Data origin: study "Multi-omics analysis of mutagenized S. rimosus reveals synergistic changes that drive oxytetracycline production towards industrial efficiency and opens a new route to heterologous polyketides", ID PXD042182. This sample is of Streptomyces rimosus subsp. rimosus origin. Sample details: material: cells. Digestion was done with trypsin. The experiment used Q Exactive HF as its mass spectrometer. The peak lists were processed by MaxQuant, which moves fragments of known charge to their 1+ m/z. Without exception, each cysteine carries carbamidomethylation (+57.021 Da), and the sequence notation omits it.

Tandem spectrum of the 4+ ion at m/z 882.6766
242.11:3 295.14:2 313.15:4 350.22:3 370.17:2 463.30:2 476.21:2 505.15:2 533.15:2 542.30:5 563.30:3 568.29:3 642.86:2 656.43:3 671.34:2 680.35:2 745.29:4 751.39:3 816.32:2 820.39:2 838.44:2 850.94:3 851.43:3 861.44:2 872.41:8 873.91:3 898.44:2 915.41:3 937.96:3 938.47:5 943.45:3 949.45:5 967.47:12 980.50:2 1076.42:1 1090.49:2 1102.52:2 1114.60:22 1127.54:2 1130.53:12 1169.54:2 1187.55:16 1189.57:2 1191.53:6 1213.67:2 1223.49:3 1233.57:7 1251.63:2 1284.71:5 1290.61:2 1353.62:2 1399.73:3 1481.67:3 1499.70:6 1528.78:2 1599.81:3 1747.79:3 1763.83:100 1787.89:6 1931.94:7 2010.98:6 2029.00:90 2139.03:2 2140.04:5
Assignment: LVHLGCASEYGPSQPGSSTAEDAVPRPGGPYGVSK
Posterior probability: 99%
Also possible: none
Precursor mass error: -0.4 ppm
Share of listed intensity explained: 57%
Bonds covered: 19 of 34
Organism: Streptomyces rimosus
Residues the ladder does not order: L1-H3, G5-C6, S8-E9, P12-Q14, P25-R26, P27-K35
Fragment assignments: internal-GPS 242.11, internal-PSQ-H2O 295.14, internal-PSQ 313.15, b3 350.22, internal-GPSQ 370.17, b4 463.30, y13++ 642.86, b6 680.35, b7 751.39, y17++ 850.94, y9 861.44, y19++ 937.96, y19++ M+1 938.47, b9-H2O 949.45, b9 967.47, y11 1114.60, b10 1130.53, b11-H2O 1169.54, b11 1187.55, y12 1213.67, y13 1284.71, b13-H2O 1353.62, y14 1399.73, b14-H2O 1481.67, b14 1499.70, y15 1528.78, y16 1599.81, y18 1787.89, y20 1931.94, y21-H2O 2010.98, y21 2029.00, y22-H2O 2139.03, y22-NH3 2140.04